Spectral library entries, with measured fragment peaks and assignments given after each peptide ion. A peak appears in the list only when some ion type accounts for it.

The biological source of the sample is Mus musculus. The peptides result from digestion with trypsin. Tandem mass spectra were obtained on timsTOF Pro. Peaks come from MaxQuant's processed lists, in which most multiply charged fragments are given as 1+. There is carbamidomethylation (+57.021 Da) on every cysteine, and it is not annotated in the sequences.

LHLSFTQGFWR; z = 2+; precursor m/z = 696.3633
251.150[35] b2, 364.231[34] b3, 580.319[12] b5-H2O, 687.357[11] precursor-H2O 2+, 794.394[21] y6
941.460[13] y7, 1028.493[52] y8, 1141.576[100] y9, 1278.639[71] y10
ID confidence: high